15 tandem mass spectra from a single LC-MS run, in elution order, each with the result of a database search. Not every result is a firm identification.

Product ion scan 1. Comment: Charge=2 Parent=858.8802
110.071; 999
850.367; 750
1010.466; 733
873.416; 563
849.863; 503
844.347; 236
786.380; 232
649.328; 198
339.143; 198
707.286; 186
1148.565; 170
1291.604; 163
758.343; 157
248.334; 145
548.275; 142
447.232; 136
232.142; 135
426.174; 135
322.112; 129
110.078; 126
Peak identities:
mz,ion
110.071,imm H
232.142,y(2)+
339.143,b(3)+
426.174,b(4)+
447.232,y(4)+
548.275,y(5)+
649.328,y(6)+
707.286,b(7)+
758.343,y(14)++
786.380,y(7)+
844.347,b(8)+
849.863,precursor-H2O++
850.367,precursor-NH3++
873.416,y(8)+
1010.466,y(9)+
1291.604,y(12)+
Best hit: (+57.02)-SGHSGSHHSHTTSQGR
Certainty: favoured

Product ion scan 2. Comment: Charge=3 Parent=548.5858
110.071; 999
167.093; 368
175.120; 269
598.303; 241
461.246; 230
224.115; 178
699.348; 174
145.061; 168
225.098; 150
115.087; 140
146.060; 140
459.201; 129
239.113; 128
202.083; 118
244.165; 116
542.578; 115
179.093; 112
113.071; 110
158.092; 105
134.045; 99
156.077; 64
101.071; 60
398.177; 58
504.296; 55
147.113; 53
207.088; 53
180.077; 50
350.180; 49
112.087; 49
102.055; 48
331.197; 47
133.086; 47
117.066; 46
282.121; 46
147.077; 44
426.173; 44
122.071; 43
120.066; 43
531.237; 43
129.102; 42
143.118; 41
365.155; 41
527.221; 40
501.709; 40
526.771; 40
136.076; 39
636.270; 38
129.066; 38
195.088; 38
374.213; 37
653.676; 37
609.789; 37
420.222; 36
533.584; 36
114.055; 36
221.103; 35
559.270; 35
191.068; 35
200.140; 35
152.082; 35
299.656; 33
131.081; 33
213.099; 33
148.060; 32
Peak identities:
mz,ion
101.071,imm Q
110.071,imm H
112.087,imm R-NH3
117.066,a(2)+
145.061,b(2)+
158.092,y(1)-NH3+
167.093,internal-GH-CO
175.120,y(1)+
195.088,internal-GH
202.083,b(3)+
207.088,internal-SH-H2O
221.103,internal-HT-H2O
225.098,internal-SH
239.113,internal-HT
282.121,internal-GSH
299.656,y(5)++
350.180,y(6)++
374.213,y(3)+
398.177,a(5)+
426.173,b(5)+
461.246,y(4)+
527.221,b(6)+
542.578,precursor-H2O+++
559.270,y(10)++
598.303,y(5)+
609.789,y(11)++
699.348,y(6)+
Best hit: SGGSHTHSGHTHSQAR
Certainty: secure

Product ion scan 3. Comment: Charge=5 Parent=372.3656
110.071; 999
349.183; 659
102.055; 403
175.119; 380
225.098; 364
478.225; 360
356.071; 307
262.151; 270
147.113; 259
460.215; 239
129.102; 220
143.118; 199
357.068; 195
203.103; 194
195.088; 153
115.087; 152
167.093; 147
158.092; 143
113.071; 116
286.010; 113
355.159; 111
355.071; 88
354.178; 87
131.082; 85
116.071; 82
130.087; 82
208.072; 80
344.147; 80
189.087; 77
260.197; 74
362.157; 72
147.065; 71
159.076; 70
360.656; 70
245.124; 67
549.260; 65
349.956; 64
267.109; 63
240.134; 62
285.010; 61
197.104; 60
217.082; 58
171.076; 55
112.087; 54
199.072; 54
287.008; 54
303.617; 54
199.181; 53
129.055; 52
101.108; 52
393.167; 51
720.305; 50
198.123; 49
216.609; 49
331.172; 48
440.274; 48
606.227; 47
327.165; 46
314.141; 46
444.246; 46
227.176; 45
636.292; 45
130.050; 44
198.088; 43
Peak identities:
mz,ion
102.055,imm E
110.071,imm H
112.087,imm R-NH3
131.082,internal-SA-CO
158.092,y(1)-NH3+
159.076,internal-SA
167.093,internal-GH-CO
175.119,y(1)+
189.087,internal-ES-CO
195.088,internal-GH
197.104,a(2)+
199.072,internal-ES-H2O
217.082,internal-ES
225.098,b(2)+
245.124,y(2)-NH3+
262.151,y(2)+
267.109,internal-HE
303.617,b(5)++
331.172,y(3)-H2O+
344.147,b(3)-H2O+
349.183,y(3)+
362.157,b(3)+
460.215,y(4)-H2O+
478.225,y(4)+
549.260,y(5)+
606.227,b(5)+
636.292,y(6)+
Best hit: SHHEDRAGHGHSAESSR isolated at M+1
Certainty: probable

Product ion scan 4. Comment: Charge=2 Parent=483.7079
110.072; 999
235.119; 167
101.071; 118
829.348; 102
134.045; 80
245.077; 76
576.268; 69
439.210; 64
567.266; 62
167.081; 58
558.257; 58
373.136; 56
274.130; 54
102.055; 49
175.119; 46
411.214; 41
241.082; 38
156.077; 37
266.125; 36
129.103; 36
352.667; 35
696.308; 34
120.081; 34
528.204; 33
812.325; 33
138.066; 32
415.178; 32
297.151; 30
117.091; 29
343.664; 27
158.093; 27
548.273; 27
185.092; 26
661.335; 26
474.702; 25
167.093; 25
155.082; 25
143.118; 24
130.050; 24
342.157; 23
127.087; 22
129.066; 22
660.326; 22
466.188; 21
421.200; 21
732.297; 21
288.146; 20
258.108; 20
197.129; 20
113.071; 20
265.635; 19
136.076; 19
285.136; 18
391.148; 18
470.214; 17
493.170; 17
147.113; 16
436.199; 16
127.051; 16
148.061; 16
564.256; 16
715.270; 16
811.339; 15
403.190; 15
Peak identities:
mz,ion
101.071,imm Q
102.055,imm E
110.072,imm H
120.081,imm F
127.087,internal-PG-CO
134.045,y(1)+
155.082,internal-PG
235.119,b(2)+
245.077,y(2)-H2O+
258.108,internal-QE
266.125,internal-HQ
274.130,b(3)-H2O+
285.136,internal-FH
342.157,internal-GFH
343.664,b(6)-H2O++
352.667,b(6)++
373.136,y(3)-H2O+
391.148,y(3)+
411.214,a(4)+
415.178,y(7)++
421.200,b(4)-H2O+
439.210,b(4)+
470.214,internal-GFHQ
474.702,precursor-H2O++
528.204,y(4)+
548.273,a(5)+
558.257,b(5)-H2O+
567.266,internal-PGFHQ
576.268,b(5)+
696.308,internal-PGFHQE
715.270,y(6)-NH3+
732.297,y(6)+
811.339,y(7)-H2O+
812.325,y(7)-NH3+
829.348,y(7)+
Best hit: HPGFHQED
Certainty: secure

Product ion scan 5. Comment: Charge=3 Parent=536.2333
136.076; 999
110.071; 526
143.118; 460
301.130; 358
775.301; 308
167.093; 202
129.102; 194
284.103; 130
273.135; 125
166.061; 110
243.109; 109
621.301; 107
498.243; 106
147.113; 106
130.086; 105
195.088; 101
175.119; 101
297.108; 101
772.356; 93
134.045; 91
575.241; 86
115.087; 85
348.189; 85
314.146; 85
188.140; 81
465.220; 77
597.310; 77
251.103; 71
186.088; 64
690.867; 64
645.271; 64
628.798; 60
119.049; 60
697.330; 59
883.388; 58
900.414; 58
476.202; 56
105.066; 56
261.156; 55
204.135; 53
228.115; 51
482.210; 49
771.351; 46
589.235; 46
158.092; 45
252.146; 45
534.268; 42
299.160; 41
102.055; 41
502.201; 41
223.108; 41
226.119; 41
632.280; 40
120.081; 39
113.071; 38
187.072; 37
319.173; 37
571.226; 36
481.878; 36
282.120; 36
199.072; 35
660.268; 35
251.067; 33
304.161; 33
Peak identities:
mz,ion
110.071,imm H
129.102,y(1)-H2O+
130.086,y(1)-NH3+
136.076,imm Y
147.113,y(1)+
204.135,y(2)+
261.156,y(3)+
273.135,a(2)+
282.120,internal-GHS
301.130,b(2)+
348.189,y(4)+
534.268,y(5)+
575.241,y(11)++
621.301,y(6)+
Best hit: YHRSSC(+57.02)GHSWSGGK isolated at M+1
Certainty: probable

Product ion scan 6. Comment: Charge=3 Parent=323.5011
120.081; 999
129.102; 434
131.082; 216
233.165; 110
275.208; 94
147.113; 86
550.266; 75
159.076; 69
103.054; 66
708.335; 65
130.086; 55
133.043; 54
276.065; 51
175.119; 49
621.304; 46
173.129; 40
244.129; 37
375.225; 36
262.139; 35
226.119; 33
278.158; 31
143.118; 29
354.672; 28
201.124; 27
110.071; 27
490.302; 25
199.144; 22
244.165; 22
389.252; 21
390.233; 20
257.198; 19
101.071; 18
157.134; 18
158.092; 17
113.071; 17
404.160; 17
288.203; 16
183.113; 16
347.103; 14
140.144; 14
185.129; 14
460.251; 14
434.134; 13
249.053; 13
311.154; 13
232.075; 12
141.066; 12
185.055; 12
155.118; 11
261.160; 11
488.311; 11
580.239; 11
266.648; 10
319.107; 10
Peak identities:
mz,ion
120.081,imm F
129.102,y(1)-H2O+
130.086,y(1)-NH3+
131.082,internal-SA-CO
133.043,imm C(cam)
141.066,internal-SA-H2O
147.113,y(1)+
159.076,internal-SA
173.129,internal-LS-CO
183.113,internal-LS-H2O
201.124,internal-LS
232.075,internal-AC(+57.02)
233.165,a(2)+
244.129,internal-DK
257.198,y(2)-H2O+
261.160,b(2)+
275.208,y(2)+
276.065,internal-C(+57.02)D
311.154,y(5)++
319.107,internal-SAC(+57.02)
347.103,internal-AC(+57.02)D
354.672,y(6)++
390.233,y(3)+
404.160,internal-C(+57.02)DK
434.134,internal-SAC(+57.02)D
550.266,y(4)+
621.304,y(5)+
708.335,y(6)+
Best hit: FLSAC(+57.02)DKK
Certainty: secure

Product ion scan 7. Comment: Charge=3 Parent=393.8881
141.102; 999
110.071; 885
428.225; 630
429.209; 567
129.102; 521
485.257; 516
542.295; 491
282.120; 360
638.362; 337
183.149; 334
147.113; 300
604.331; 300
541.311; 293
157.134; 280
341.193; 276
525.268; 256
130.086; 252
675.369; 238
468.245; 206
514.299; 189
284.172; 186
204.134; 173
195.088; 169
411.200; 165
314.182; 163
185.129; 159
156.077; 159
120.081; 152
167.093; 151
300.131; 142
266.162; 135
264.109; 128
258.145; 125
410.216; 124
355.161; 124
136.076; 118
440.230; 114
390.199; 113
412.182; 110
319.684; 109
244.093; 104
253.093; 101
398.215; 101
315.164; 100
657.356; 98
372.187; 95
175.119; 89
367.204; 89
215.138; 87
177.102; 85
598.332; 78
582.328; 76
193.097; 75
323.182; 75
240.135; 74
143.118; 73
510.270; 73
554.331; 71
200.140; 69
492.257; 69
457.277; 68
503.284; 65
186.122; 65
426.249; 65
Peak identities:
mz,ion
110.071,imm H
129.102,y(1)-H2O+
130.086,y(1)-NH3+
147.113,y(1)+
167.093,internal-GH-CO
186.122,b(1)+
195.088,internal-GH
240.135,internal-ISG-H2O
244.093,internal-EN
258.145,internal-ISG
264.109,internal-SGH-H2O
266.162,y(2)-H2O+
282.120,internal-SGH
284.172,y(2)+
315.164,b(2)+
319.684,y(6)++
323.182,y(3)-H2O+
341.193,y(3)+
410.216,y(4)-H2O+
411.200,b(3)-H2O+
412.182,b(3)-NH3+
428.225,y(4)+
429.209,b(3)+
440.230,b(8)-NH3++
492.257,internal-PISGH
514.299,a(4)+
525.268,b(4)-NH3+
541.311,y(5)+
542.295,b(4)+
638.362,y(6)+
Best hit: (+57.02)-KENLPISGHK
Certainty: favoured

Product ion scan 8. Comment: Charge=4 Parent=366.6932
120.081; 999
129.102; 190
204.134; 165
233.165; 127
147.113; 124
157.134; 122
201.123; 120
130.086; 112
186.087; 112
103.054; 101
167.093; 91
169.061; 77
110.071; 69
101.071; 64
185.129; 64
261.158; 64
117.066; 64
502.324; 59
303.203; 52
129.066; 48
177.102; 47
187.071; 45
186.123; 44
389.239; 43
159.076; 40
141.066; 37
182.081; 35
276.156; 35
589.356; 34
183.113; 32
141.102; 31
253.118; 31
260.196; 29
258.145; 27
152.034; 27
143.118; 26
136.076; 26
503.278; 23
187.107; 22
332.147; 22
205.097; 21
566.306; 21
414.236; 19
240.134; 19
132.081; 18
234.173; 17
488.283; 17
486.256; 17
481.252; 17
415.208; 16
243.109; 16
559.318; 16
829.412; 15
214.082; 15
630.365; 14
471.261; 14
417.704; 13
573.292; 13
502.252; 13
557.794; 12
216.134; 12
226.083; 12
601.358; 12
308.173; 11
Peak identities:
mz,ion
101.071,imm Q
110.071,imm H
120.081,imm F
129.066,internal-AG
129.102,y(1)-H2O+
130.086,y(1)-NH3+
147.113,y(1)+
177.102,a(2)+
186.087,internal-GQ
186.123,y(2)-H2O+
187.107,y(2)-NH3+
204.134,y(2)+
205.097,b(2)+
216.134,y(4)++
243.109,internal-GQG
303.203,y(3)+
308.173,internal-GIH
332.147,internal-HH(+57.02)
414.236,y(4)-NH3+
417.704,b(7)++
471.261,y(5)-NH3+
481.252,y(9)++
488.283,y(5)+
502.252,internal-GIHH(+57.02)
557.794,y(11)-NH3++
559.318,y(6)+
566.306,y(11)++
Best hit: FGQGIHH(+57.02)AAGQVGK
Certainty: outside chance
Lower-ranked matches: FGQGIH(+57.02)HAAGQVGK (outside chance)
The site of the modification is ambiguous.

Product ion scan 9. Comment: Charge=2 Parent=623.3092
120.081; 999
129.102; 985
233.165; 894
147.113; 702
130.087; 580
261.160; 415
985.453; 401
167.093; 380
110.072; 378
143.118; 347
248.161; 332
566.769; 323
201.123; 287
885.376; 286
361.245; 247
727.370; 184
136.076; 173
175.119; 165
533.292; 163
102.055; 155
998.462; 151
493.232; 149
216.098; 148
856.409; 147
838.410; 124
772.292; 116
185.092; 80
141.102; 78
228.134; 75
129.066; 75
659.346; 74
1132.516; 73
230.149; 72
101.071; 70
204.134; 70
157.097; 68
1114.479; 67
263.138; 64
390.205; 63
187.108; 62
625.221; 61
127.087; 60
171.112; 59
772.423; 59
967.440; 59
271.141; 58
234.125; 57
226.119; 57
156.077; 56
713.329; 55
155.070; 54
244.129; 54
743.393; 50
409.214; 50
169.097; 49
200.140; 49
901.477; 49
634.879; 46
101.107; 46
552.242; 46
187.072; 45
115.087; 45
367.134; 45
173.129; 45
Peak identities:
mz,ion
101.107,imm K
102.055,imm E
110.072,imm H
120.081,imm F
129.102,y(1)-H2O+
130.087,y(1)-NH3+
147.113,y(1)+
230.149,y(2)-H2O+
233.165,a(2)+
248.161,y(2)+
261.160,b(2)+
361.245,y(3)+
367.134,internal-H(+57.02)GD
390.205,b(3)+
493.232,y(8)++
533.292,y(5)+
566.769,y(9)++
713.329,b(5)+
727.370,y(6)+
838.410,y(7)-H2O+
856.409,y(7)+
885.376,b(7)+
967.440,y(8)-H2O+
985.453,y(8)+
998.462,b(8)+
1132.516,y(9)+
Best hit: IFEEH(+57.02)GDLTK
Certainty: favoured

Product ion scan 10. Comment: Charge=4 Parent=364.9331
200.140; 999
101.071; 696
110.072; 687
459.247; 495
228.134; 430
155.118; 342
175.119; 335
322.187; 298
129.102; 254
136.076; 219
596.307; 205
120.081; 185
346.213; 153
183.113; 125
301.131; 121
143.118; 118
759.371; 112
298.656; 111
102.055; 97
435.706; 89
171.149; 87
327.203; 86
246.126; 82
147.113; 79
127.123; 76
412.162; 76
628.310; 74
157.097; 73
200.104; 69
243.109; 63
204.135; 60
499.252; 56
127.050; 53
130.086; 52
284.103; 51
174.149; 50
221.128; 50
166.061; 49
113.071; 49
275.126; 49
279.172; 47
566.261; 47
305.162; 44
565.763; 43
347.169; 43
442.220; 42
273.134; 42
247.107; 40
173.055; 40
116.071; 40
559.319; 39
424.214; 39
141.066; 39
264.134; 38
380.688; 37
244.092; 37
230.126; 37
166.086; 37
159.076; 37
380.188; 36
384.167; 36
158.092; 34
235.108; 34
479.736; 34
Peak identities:
mz,ion
101.071,a(1)+
110.072,imm H
120.081,imm F
129.102,internal-VG-CO
136.076,imm Y
157.097,internal-VG
158.092,y(1)-NH3+
173.055,internal-GD
175.119,y(1)+
200.104,internal-AQ
200.140,a(2)+
228.134,b(2)+
230.126,y(3)++
244.092,internal-GDA
273.134,internal-YH-CO
275.126,internal-HH
298.656,y(4)++
301.131,internal-YH
305.162,y(2)-NH3+
322.187,y(2)+
327.203,b(3)+
380.188,y(5)++
435.706,y(6)-NH3++
442.220,y(3)-NH3+
459.247,y(3)+
479.736,y(7)++
499.252,b(5)+
565.763,y(9)++
566.261,y(9)++ isotope
596.307,y(4)+
759.371,y(5)+
Best hit: (+57.02)-AVVGDAQYHHFR
Certainty: favoured

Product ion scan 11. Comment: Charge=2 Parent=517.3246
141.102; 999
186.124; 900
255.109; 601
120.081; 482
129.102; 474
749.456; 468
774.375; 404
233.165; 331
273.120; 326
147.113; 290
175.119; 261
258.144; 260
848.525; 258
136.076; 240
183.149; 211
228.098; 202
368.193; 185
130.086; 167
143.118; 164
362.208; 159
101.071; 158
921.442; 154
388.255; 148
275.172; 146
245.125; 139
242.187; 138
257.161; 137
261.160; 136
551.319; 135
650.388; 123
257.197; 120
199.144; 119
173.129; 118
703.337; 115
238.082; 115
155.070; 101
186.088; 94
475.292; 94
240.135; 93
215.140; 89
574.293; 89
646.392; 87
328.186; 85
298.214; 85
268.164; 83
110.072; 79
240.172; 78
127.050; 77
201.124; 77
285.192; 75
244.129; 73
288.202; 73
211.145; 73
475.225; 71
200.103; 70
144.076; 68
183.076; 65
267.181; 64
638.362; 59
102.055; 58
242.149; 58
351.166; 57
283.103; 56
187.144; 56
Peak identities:
mz,ion
101.071,imm Q
129.102,y(1)-H2O+
130.086,y(1)-NH3+
136.076,imm Y
147.113,y(1)+
186.124,b(1)+
233.165,b(4)-H2O++
257.161,y(2)-H2O+
257.197,a(2)+
258.144,y(2)-NH3+
267.181,b(2)-H2O+
268.164,b(2)-NH3+
275.172,y(2)+
285.192,b(2)+
298.214,internal-VVV
362.208,internal-VVY
388.255,y(3)+
475.292,internal-VVYL
551.319,y(4)+
646.392,b(5)+
650.388,y(5)+
749.456,y(6)+
848.525,y(7)+
Best hit: (+57.02)-KVVVYLQK
Certainty: probable

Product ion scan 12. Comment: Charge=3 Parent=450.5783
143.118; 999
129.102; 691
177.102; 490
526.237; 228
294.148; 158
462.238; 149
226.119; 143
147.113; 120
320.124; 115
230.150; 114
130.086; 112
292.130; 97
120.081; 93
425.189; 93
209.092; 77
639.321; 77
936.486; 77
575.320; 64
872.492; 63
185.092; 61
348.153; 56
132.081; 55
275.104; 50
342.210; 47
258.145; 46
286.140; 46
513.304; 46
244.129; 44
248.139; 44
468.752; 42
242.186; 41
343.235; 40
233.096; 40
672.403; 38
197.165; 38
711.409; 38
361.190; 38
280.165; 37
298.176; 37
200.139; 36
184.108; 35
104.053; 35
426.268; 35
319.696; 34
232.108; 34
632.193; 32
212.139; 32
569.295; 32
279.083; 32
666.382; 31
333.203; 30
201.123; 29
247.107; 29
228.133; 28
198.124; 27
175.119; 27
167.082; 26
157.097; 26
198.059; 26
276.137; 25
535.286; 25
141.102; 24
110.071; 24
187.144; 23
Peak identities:
mz,ion
104.053,imm M
129.102,a(1)+
130.086,y(1)-NH3+
147.113,y(1)+
157.097,b(1)+
230.150,y(2)-CH4SO+
258.145,a(2)+
276.137,y(2)-H2O+
280.165,internal-PSL-H2O
286.140,b(2)+
294.148,y(2)+
298.176,internal-PSL
361.190,y(3)-CH4SO+
425.189,y(3)+
426.268,internal-KPSL
462.238,y(4)-CH4SO+
468.752,y(8)++
526.237,y(4)+
575.320,y(5)-CH4SO+
639.321,y(5)+
711.409,b(6)+
872.492,y(8)-CH4SO+
936.486,y(8)+
Best hit: (+43.01)-IEKPSLLTMM(+15.99)K
Certainty: probable

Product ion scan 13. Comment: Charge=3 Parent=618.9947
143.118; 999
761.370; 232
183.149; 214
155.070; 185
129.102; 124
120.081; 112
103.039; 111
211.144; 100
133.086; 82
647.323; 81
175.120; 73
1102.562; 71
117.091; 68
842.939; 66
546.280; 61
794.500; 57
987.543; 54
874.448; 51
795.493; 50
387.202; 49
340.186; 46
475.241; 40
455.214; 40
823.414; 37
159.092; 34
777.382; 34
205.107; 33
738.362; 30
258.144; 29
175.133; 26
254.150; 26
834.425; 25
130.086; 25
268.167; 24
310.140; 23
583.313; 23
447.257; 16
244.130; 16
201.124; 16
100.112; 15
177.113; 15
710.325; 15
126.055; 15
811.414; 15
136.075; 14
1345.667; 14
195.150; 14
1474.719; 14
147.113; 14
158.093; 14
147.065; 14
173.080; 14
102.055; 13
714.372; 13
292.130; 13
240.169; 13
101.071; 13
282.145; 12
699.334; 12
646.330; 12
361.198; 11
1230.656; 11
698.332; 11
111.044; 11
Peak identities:
mz,ion
102.055,imm E
143.118,a(1)+
158.093,y(1)-NH3+
159.092,imm W
175.120,y(1)+
183.149,internal-PI-CO
211.144,internal-PI
240.169,a(2)+
244.130,internal-DK
268.167,b(2)+
340.186,internal-PIE
361.198,y(2)+
455.214,internal-PIED
475.241,y(3)+
546.280,y(4)+
583.313,internal-PIEDK
647.323,y(5)+
698.332,internal-PIEDKD
761.370,y(6)+
834.425,y(14)-NH3++
842.939,y(14)++
874.448,y(7)+
987.543,y(8)+
1102.562,y(9)+
1230.656,y(10)+
1345.667,y(11)+
1474.719,y(12)+
Best hit: (+57.02)-IPIEDKDLINTANWR
Certainty: probable

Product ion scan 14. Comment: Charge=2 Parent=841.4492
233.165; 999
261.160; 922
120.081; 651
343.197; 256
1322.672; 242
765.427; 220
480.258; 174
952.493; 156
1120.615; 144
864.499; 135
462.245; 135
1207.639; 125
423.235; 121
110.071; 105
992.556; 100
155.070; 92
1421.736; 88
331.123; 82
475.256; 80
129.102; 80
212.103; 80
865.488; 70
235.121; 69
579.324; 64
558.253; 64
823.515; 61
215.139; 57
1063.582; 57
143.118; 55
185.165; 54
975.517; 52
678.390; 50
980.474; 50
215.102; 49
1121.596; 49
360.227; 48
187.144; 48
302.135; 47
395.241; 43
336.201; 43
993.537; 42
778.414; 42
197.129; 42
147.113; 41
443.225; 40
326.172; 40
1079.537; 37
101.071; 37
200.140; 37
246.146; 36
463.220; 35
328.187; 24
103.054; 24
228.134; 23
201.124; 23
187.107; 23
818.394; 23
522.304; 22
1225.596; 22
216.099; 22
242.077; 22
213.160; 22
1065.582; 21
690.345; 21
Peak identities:
mz,ion
101.071,imm Q
110.071,imm H
120.081,imm F
185.165,internal-LV-CO
187.107,internal-VS
212.103,internal-PN
213.160,internal-LV
215.102,internal-VD
216.099,internal-SGA
228.134,y(2)-H2O+
233.165,a(2)+
246.146,y(2)+
261.160,b(2)+
302.135,internal-VDS
326.172,y(3)-NH3+
328.187,internal-LVD
331.123,internal-DSGA
336.201,internal-VVH
343.197,y(3)+
360.227,b(3)+
423.235,internal-SVVH
462.245,y(4)-H2O+
475.256,b(4)+
480.258,y(4)+
579.324,y(5)+
678.390,y(6)+
690.345,b(7)+
765.427,y(7)+
818.394,b(8)+
864.499,y(8)+
975.517,y(9)-NH3+
992.556,y(9)+
1063.582,y(10)+
1120.615,y(11)+
1207.639,y(12)+
1322.672,y(13)+
1421.736,y(14)+
Best hit: FLVDSGAQVSVVHPNL
Certainty: secure

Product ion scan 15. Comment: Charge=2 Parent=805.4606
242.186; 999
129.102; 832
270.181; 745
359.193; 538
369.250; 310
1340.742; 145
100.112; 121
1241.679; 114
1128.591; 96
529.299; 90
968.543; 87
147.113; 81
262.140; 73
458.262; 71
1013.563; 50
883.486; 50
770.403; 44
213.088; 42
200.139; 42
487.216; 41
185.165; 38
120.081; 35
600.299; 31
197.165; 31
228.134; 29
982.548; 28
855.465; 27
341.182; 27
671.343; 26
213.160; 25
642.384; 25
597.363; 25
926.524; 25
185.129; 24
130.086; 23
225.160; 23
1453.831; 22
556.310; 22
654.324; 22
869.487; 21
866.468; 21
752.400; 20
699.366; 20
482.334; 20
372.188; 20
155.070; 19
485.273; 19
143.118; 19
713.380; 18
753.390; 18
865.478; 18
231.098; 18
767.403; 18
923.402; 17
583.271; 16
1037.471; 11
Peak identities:
mz,ion
129.102,a(1)+
130.086,y(1)-NH3+
147.113,y(1)+
185.129,internal-IA
185.165,internal-LV-CO
200.139,internal-NL-CO
213.088,internal-PD
213.160,internal-LV
228.134,internal-NL
242.186,a(2)+
262.140,y(2)+
270.181,b(2)+
341.182,y(3)-H2O+
359.193,y(3)+
369.250,b(3)+
372.188,internal-SGNL
458.262,y(4)+
482.334,b(4)+
529.299,y(5)+
597.363,b(5)+
642.384,y(6)+
855.465,b(8)+
926.524,y(9)+
968.543,b(9)+
1013.563,y(10)+
1128.591,y(11)+
1241.679,y(12)+
1340.742,y(13)+
1453.831,y(14)+
Best hit: (+57.02)-VLVLDSGNLIAVPDK
Certainty: probable

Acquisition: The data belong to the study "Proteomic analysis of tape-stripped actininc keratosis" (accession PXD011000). Material from Homo sapiens was analysed. Proteins were cut into peptides with trypsin. Fragmentation by HCD; spectra measured on Q Exactive.